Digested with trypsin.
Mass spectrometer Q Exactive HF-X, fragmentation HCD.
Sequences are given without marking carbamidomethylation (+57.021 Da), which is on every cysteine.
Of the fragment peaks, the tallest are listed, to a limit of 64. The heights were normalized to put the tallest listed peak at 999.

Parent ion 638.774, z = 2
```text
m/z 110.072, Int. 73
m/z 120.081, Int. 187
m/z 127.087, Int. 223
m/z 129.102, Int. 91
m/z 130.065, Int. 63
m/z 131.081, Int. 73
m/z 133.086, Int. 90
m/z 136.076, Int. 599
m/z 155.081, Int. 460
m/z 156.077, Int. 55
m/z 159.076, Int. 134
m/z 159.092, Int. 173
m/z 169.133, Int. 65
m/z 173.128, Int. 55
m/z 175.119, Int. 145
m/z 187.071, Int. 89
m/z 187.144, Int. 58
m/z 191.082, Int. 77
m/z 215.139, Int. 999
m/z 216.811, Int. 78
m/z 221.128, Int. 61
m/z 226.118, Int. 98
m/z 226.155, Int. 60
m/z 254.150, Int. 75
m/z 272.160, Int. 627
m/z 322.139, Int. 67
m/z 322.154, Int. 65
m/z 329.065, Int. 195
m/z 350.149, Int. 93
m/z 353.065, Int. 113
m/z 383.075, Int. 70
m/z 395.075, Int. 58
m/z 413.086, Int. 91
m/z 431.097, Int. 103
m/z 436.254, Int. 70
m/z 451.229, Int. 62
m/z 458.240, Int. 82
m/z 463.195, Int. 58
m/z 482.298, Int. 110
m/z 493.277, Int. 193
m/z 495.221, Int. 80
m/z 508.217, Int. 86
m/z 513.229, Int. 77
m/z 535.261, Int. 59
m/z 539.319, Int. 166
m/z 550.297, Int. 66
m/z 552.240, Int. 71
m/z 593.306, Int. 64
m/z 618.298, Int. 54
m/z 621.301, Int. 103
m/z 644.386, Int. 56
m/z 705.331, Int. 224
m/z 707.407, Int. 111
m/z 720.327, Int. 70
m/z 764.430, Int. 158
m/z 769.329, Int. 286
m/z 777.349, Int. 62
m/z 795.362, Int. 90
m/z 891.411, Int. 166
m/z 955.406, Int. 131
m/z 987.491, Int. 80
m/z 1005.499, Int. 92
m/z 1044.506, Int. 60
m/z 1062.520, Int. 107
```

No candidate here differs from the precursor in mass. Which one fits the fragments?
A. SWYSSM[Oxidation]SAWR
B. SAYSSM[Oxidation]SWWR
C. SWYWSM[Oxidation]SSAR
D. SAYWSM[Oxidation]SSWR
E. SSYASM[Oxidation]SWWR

Option: D; peptide: SAYWSM[Oxidation]SSWR. Count of matched b and y ions: 1 for A, 4 for B, 1 for C, 7 for D and 1 for E.

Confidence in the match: almost certain, 99%
Assigned peaks:
  136.08 immonium Y
  769.33 y6+
  705.33 y6-CH4SO+
  159.09 immonium W
  891.41 y7-CH4SO+
  175.12 y1+
  159.08 b2+
  955.41 y7+
  508.22 b4+
  131.08 a2+
  322.14 b3+
  535.26 y4+
  618.30 y5-CH4SO+